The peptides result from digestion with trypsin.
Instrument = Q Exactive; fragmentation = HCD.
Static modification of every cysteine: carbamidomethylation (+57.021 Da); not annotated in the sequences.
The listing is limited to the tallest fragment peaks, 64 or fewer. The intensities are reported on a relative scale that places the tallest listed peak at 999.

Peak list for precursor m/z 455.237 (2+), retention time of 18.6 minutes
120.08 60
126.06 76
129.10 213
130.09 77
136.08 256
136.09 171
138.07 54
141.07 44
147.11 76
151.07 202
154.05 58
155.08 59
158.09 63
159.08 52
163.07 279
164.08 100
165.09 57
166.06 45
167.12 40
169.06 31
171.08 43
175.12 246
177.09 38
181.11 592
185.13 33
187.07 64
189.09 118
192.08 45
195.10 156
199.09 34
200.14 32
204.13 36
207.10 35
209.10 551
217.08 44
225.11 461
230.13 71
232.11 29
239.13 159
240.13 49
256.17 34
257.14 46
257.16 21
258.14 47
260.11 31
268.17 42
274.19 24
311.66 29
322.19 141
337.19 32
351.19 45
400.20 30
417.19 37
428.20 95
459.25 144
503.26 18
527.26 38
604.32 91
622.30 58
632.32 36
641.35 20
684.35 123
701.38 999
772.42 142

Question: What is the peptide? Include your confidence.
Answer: HAPGLCVR
ID confidence: 90%

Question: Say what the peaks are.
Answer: 175.12 y1, 604.32 y5, 701.38 y6, 351.19 y6(2+), 772.42 y7, 209.10 b2, 158.09 y1-NH3, 257.16 y2-NH3, 417.19 y3-NH3, 684.35 y6-NH3, 181.11 a2, 155.08 internal-PG, 232.11 internal-CV-CO, 260.11 internal-CV, 268.17 internal-PGL, 428.20 internal-PGLC, 527.26 internal-PGLCV

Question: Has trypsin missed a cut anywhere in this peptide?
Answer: No missed cleavages.